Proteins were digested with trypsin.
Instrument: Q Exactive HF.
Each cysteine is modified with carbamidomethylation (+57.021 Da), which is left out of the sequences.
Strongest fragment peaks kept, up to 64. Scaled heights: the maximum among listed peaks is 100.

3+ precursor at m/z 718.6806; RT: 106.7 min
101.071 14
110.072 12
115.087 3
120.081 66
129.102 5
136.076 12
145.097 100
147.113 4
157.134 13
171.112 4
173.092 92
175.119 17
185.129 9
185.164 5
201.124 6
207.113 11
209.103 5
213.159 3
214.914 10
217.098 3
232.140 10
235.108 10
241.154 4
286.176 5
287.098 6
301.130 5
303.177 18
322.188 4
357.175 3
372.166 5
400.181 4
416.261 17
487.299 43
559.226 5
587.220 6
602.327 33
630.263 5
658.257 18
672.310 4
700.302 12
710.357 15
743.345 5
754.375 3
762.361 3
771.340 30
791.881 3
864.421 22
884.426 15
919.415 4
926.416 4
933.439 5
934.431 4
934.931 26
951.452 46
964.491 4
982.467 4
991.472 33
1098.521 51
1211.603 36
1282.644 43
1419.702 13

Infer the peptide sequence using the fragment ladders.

Precursor m/z 718.6806, charge 3+, neutral mass 2153.020 Da.

y series (read from the C-terminus; start 19.018, water plus a proton):
y1 175.119: +156.101 = R
y2 232.140: +57.021 = G
y3 303.177: +71.037 = A
y4 416.261: +113.084 = L/I
y5 487.299: +71.038 = A
y6 602.327: +115.028 = D
y8 864.421: +262.094 = a gap that could be D + F, or M + M
y9 951.452: +87.031 = S
y10 1098.521: +147.069 = F
y11 1211.603: +113.082 = L/I
y12 1282.644: +71.041 = A
y13 1419.702: +137.058 = H
The last y ion falls 734.33 short of MH+, which corresponds to a gap (residues unknown)

The b series goes from the N-terminus, and its starting value is a proton (1.007):
b2 173.092: +172.085 = a gap that could be A + T
b3 286.176: +113.084 = L/I

Across the two ladders, b 286.176 to the complement of y 1419.702: 449.16 = a gap (residues unknown)

Sequence with mass gaps: {172.085}L{449.16}HALFS{262.094}DALAGR. L stands for leucine or isoleucine, which have the same mass.

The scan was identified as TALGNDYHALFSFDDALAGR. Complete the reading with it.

172.085 = TA (calculated 172.085)
449.16 = GNDY (calculated 449.155)
262.094 = FD (calculated 262.095)
Calculated mass 2153.018 Da; observed 2153.020 Da.

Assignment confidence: 0.99
What each peak is:
mz,ion
175.119,y(1)
232.140,y(2)
303.177,y(3)
416.261,y(4)
487.299,y(5)
602.327,y(6)
864.421,y(8)
951.452,y(9)
1098.521,y(10)
1211.603,y(11)
1282.644,y(12)
1419.702,y(13)
710.357,y(13)++
791.881,y(14)++
934.931,y(17)++
991.472,y(18)++
173.092,b(2)
286.176,b(3)
933.439,y(9)-H2O
934.431,y(9)-NH3
982.467,y(18)-H2O++
145.097,a(2)
157.134,int AL-CO
171.112,int LG
185.129,int AL
207.113,int FS-CO
209.103,int HA
217.098,int FS-H2O
235.108,int FS
287.098,int GND
301.130,int YH
322.188,int HAL
372.166,int YHA
400.181,int LGND
110.072,immonium H
120.081,immonium F
136.076,immonium Y